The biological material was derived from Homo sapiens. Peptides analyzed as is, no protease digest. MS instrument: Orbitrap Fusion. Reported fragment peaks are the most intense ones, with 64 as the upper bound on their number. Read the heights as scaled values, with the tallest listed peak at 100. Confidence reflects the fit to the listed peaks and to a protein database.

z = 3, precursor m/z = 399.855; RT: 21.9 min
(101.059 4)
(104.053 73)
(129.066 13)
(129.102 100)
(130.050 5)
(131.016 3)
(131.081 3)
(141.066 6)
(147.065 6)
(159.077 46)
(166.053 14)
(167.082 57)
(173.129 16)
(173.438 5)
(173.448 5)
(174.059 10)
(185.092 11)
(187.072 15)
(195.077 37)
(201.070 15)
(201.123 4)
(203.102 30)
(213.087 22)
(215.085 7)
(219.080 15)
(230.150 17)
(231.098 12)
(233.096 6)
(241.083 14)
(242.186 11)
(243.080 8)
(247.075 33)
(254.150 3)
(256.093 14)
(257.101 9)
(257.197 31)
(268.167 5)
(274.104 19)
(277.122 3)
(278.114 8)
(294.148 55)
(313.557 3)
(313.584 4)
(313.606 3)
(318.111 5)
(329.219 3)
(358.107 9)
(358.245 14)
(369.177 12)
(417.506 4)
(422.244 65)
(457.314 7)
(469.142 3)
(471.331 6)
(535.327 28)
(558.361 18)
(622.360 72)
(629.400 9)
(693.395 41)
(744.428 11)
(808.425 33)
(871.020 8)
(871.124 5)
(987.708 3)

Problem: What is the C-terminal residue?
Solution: Methionine [M].

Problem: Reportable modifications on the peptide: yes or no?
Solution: The answer is yes: oxidation on M10.

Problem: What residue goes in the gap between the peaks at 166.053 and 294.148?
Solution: Observed 128.095, residue mass 128.095, matched to lysine (K).

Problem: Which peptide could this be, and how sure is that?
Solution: EEMDASIKKM(+15.99) (99%)

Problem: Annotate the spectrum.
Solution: y1 +M(+15.99) (166.053), y2 +K (294.148), y3 +K (422.244), y4 +I (535.327), y4++ (268.167), y5 +S (622.360), y6 +A (693.395), y7 +D (808.425), y2-CH4SO (230.150), y2-NH3 (277.122), y3-CH4SO (358.245), y4-CH4SO (471.331), y5-CH4SO (558.361), y6-CH4SO (629.400), y7-CH4SO (744.428), b2-H2O (241.083), a2 (231.098), DAS-H2O internal (256.093), DAS internal (274.104), MDA internal (318.111), SIK internal (329.219), SIKK internal (457.314), immonium M (104.053)

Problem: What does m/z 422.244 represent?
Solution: It is y3 at m/z 422.244: the last 3 residues (KKM), charge 1+.

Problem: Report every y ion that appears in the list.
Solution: y1, y2, y3, y4, y5, y6 and y7.

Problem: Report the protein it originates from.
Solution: Spermatogenesis-associated serine-rich protein 2 (SPATS2, Q86XZ4), residues 261 to 270.